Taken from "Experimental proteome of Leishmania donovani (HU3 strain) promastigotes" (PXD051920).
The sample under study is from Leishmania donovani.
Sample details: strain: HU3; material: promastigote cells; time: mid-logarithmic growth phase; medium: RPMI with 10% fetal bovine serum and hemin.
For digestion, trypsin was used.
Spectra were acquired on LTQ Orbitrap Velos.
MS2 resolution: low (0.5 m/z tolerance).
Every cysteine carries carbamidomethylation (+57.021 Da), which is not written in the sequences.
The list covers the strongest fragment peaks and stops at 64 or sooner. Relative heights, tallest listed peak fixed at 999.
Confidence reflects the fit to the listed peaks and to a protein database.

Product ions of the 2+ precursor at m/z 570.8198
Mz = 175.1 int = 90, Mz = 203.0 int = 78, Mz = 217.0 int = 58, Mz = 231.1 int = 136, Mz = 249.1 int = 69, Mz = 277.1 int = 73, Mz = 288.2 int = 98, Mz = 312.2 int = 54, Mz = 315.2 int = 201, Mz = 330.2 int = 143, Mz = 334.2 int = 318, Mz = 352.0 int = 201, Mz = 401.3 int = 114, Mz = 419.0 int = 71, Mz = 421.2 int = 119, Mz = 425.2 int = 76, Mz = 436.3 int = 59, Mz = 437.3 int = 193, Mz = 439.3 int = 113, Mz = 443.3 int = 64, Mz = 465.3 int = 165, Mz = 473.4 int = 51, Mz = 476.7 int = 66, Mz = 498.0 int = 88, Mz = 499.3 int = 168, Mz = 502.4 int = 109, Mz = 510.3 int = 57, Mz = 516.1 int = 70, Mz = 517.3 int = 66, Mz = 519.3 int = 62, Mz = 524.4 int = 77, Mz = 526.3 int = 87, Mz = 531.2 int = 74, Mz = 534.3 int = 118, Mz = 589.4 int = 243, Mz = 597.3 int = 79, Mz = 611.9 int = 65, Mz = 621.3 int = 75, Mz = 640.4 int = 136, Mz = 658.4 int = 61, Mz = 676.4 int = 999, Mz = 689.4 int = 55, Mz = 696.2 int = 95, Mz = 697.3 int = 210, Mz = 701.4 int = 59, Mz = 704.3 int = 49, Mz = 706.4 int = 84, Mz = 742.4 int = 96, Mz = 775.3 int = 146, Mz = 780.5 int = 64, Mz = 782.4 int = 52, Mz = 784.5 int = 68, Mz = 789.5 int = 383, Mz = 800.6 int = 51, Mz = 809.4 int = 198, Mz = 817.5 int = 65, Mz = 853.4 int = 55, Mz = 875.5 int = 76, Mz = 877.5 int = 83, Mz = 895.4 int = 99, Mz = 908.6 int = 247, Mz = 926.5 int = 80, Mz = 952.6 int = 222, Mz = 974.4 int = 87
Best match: STYISSTLLR - high
Monoisotopic mass: 1139.6186 Da
Mass error: +5.6 ppm
Explained intensity: 45%
Observed mass: 1139.625 Da
Ions assigned:
175.1	y1+
288.2	y2+
401.3	y3+
502.4	y4+
589.4	y5+
676.4	y6+
789.5	y7+
952.6	y8+
352.0	b3+
465.3	b4+
853.4	b8+
658.4	y6-H2O+
334.2	b3-H2O+
534.3	b5-H2O+
621.3	b6-H2O+
437.3	a4+
524.4	a5+